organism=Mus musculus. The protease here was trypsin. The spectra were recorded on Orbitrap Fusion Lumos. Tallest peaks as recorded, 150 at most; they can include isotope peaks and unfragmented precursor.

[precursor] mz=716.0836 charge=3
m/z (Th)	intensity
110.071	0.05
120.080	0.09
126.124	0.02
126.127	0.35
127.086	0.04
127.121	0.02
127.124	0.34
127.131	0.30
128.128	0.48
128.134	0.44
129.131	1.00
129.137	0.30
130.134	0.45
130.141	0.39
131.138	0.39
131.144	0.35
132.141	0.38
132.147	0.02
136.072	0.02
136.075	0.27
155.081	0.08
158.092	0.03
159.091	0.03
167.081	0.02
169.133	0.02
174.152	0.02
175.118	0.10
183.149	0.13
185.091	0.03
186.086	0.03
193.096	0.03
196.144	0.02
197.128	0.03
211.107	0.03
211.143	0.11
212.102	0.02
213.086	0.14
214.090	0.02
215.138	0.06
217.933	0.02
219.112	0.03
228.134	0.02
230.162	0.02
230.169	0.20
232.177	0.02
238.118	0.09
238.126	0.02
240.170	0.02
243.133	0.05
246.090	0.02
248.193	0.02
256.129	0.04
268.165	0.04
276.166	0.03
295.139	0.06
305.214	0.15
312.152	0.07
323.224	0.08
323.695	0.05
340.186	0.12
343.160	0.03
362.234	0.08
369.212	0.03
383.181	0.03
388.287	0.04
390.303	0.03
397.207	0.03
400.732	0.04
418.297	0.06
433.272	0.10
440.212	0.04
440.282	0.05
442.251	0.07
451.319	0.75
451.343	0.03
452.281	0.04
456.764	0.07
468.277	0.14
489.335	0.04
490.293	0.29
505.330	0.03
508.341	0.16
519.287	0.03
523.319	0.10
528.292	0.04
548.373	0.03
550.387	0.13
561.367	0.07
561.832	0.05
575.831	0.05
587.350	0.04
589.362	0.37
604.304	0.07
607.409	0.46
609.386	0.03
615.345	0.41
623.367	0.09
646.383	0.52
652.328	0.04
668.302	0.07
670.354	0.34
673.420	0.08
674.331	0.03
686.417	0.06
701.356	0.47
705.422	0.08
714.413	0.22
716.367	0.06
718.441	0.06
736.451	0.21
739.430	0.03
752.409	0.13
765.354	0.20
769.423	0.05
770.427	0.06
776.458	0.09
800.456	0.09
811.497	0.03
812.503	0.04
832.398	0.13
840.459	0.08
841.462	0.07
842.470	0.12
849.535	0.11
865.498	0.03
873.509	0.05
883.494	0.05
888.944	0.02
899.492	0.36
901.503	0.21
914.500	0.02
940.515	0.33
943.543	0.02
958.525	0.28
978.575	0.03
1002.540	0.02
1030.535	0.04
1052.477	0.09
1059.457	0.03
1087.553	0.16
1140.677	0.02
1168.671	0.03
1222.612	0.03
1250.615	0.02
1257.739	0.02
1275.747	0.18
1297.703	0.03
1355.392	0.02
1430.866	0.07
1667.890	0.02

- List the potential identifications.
  [TMTpro]-GQVGPGTGPLELEGVK[TMTpro]
Conf.: secure

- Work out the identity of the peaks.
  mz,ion
126.124,tag reporter
126.127,tag reporter
127.121,tag reporter
127.124,tag reporter
127.131,tag reporter
128.128,tag reporter
128.134,tag reporter
129.131,tag reporter
129.137,tag reporter
130.134,tag reporter
130.141,tag reporter
131.138,tag reporter
131.144,tag reporter
132.141,tag reporter
132.147,tag reporter
212.102,internal GPG
238.118,internal PGT-H2O
256.129,internal PGT
268.165,internal GPL
305.214,tag ion
340.186,internal PLE
362.234,b1+
369.212,internal TGPL
397.207,internal GPLE
451.319,y1+
490.293,b2+
550.387,y2+
561.367,a3+
589.362,b3+
607.409,y3+
623.367,y9++
646.383,b4+
718.441,y4-H2O+
736.451,y4+
800.456,b6+
849.535,y5+
873.509,a7+
883.494,b7-H2O+
901.503,b7+
940.515,b8-H2O+
958.525,b8+
978.575,y6+
1168.671,b10+
1297.703,b11+
Probably co-isolated: [TMTpro]-YFVQGMGYMPSASM[Oxidation]TR (3+), giving y1+ 175.118, y2+ 276.166, b2+ 615.345, y6+ 668.302, b3+ 714.413, y7+ 765.354, b4+ 842.470, b5+ 899.492, b6+ 1030.535, y9+ 1059.457, b7+ 1087.553, b8+ 1250.615